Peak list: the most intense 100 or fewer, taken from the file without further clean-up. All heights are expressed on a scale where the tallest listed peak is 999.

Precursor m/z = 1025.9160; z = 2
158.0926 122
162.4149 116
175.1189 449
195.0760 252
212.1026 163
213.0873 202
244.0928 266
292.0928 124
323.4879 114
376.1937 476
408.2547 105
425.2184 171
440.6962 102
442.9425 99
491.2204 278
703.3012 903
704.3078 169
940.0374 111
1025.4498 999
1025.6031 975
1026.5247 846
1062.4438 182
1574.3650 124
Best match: NPDTGEYPDFPDPDDGGSR, 0.90
Modifications: none
Precursor error: -0.7 ppm
Backbone bonds with an ion: 6 of 18
Precursor neutral mass: 2049.817 Da
What each peak is:
703.3012: y7
376.1937: y4
175.1189: y1
491.2204: y5
195.0760: b2-17
213.0873: internal-PD
1062.4438: y10
704.3078: y7 iso1
212.1026: b2
158.0926: y1-17

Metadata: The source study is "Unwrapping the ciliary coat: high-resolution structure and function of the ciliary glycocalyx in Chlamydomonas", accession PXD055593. Sample from Chlamydomonas reinhardtii. The study characterises the ciliary glycocalyx of Chlamydomonas reinhardtii, whose main component is the mucin-like glycoprotein FMG1B, using cryo-EM, cryo-ET and proteomics, and compares wild type with fmg1b and fmg1a-fmg1b mutants. The runs deposited here are in-source CID LC-MS/MS analyses of isolated cilia from the wild-type strain, used to identify N-glycosites of FMG1B. The sample: strain: M32; genotype: wild type; material: isolated cilia. Proteolysis was carried out with trypsin. The spectra come from Q Exactive HF, and fragmentation was by HCD.